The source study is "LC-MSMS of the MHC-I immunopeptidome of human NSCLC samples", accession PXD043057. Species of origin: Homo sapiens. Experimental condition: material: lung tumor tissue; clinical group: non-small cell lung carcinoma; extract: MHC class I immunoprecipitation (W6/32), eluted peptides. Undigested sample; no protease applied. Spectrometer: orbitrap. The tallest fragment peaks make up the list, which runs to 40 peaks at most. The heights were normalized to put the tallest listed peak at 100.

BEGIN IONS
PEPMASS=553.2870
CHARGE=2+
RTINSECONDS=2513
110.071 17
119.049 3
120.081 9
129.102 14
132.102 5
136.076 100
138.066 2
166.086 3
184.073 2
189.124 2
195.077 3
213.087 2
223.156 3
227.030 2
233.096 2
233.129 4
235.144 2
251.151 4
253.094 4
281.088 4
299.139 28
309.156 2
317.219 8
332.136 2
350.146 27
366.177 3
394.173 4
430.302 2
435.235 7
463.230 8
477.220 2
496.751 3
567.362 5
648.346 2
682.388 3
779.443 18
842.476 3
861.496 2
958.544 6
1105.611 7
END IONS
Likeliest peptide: YYPDHIKGL (0.99)
Calculated monoisotopic mass: 1104.5604 Da
Precursor mass error: -0.9 ppm
Explained intensity: 73%
Backbone bonds with an ion: 7 of 8
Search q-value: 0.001
Protein: Protein O-mannosyl-transferase TMTC3 (TMTC3, Q6ZXV5)
Measured neutral mass: 1104.559 Da
Fragment matches: Imm-H (110.071), y1 (132.102), Imm-Y (136.076), y2 (189.124), int PD (213.087), int HI-28 (223.156), int HI (251.151), int DH (253.094), a2 (299.139), y3 (317.219), int PDH (350.146), int DHI (366.177), y4 (430.302), int PDHI (463.230), y5 (567.362), int PDHIKG (648.346), y6 (682.388), y7 (779.443)